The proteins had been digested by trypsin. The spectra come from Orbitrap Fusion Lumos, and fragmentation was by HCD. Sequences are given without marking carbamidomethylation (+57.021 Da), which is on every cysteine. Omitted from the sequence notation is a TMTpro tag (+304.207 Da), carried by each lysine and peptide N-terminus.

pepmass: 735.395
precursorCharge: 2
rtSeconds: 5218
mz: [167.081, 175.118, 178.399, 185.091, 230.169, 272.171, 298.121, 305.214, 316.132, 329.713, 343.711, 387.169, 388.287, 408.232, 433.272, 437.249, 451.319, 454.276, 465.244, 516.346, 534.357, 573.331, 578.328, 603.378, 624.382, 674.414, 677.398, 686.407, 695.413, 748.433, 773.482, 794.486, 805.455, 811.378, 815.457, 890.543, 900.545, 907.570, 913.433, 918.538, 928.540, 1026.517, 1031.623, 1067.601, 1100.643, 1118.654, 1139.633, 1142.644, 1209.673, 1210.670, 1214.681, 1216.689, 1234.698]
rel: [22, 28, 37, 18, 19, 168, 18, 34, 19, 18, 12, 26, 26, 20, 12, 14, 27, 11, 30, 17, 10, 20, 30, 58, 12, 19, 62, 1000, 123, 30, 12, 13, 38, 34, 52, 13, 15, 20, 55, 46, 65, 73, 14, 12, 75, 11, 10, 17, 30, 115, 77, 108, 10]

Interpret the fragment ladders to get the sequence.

Precursor record: m/z 735.395 | charge 2+ | neutral mass 1468.775 Da.

Series: b; read from: N-terminus; start: a proton (1.007):
b1 465.244: +464.237 = C(+57.02) with the terminal +304.21
b2 578.328: +113.084 = L/I
b3 677.398: +99.070 = V
b4 748.433: +71.035 = A
b5 805.455: +57.022 = G
b6 918.538: +113.083 = L/I
b7 1031.623: +113.085 = L/I
From the last b ion to the whole peptide (MH+ - H2O): 420.15 = an unread stretch

Combined: CLVAGLL<420.15>. These steps give only the mass of each gap. Any L could be I.

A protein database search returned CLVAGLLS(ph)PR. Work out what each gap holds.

The gap of 420.15 is S(ph)PR, calculated 420.152.
Peptide mass: 1468.780 Da (calculated).

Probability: 99%
Fragment ions: 686.407 is prec-H3PO4++ | 272.171 is y(2) | 695.413 is y(7)-H3PO4 | 1100.643 is b(8)-H3PO4 | 677.398 is b(3) | 918.538 is b(6) | 805.455 is b(5) | 305.214 is whole tag | 748.433 is b(4) | 465.244 is b(1) | 578.328 is b(2) | 175.118 is y(1) | 907.570 is y(9)-H3PO4 | 1031.623 is b(7) | 437.249 is a(1) | 890.543 is a(6) | 794.486 is y(8)-H3PO4 | 624.382 is y(6)-H3PO4 | 454.276 is y(4)-H3PO4